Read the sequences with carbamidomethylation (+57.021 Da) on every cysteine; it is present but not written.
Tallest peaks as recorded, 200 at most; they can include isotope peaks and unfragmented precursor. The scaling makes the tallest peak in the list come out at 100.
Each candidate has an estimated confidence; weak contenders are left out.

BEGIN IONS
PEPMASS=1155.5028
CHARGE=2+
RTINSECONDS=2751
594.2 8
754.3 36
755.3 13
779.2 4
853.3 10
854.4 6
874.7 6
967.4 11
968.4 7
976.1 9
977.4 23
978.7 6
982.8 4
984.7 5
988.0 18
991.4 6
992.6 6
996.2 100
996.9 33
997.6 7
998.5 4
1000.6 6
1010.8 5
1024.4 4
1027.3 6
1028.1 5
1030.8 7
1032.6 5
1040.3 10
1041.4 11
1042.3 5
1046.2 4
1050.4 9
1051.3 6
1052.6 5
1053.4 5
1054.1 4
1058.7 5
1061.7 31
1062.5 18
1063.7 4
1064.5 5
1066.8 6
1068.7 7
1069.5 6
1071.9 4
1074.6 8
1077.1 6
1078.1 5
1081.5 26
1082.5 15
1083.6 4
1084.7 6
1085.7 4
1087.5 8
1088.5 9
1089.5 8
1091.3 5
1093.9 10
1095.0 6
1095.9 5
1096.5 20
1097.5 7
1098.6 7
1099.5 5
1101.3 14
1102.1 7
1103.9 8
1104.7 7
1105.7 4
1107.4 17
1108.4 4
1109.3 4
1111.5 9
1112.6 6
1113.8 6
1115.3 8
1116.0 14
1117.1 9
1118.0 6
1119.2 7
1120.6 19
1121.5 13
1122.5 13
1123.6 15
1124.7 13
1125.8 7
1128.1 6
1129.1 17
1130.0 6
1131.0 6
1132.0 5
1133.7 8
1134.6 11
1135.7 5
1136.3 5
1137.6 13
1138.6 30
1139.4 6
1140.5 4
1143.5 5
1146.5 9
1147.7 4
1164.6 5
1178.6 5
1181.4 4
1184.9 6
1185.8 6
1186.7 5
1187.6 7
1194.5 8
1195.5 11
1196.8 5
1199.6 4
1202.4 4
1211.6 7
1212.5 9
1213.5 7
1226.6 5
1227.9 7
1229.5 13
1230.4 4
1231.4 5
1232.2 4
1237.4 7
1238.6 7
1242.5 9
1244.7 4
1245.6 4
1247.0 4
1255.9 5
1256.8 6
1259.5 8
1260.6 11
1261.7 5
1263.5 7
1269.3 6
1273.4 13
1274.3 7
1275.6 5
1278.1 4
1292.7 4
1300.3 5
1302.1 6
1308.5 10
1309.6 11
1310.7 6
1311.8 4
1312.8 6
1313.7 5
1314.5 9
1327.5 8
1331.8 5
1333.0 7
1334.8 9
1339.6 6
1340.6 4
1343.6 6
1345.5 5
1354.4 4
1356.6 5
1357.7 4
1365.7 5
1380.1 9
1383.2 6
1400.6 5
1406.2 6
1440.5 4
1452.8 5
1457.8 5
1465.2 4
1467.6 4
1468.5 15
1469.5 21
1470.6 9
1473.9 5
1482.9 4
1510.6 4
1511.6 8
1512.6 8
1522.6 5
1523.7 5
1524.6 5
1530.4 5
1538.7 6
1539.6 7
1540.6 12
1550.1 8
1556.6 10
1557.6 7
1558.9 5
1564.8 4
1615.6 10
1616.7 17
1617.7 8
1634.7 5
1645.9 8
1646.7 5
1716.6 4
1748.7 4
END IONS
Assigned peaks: y5 594.2 | y6 754.3 | y6 isotope 755.3 | y7 853.3 | y7 isotope 854.4 | y8 967.4 | y8 isotope 968.4 | y16^2 996.2 | y17^2 1061.7 | y9 1081.5 | y9 isotope 1082.5 | precursor-18^2 1146.5 | y10 1194.5 | b10-17 1212.5 | b10-17 isotope 1213.5 | b10 1229.5 | b10 isotope 1230.4 | y11 1308.5 | b11 1343.6 | b12-17 1440.5 | y12 1468.5 | b13-18 1538.7 | b13-17 1539.6 | b13 1556.6 | b13 isotope 1557.6 | y13 1615.6 | b14 1716.6
Shortlist:
1) STMPFMFCNINNVCNFASR, probability 99%
Mods: only the fixed ones; Chemical formula: C98H148N28O29S4; Theoretical neutral mass: 2308.9850 Da; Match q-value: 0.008; Protein match: Collagen alpha-5(IV) chain (COL4A5, P29400); Organism: Homo sapiens; Measured neutral mass: 2308.991 Da; Termini: one end was not made by the enzyme; Order taken from the database: S1-T2, P4-M6, N15-R19

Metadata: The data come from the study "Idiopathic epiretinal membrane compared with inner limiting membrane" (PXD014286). The material is from Homo sapiens. Sample conditions: material: epiretinal membrane; clinical group: idiopathic epiretinal membrane. Digestion was done with trypsin. The fragmentation method was CID, and the measurements were made on Orbitrap Fusion. Fragment m/z values are accurate only to about 0.5.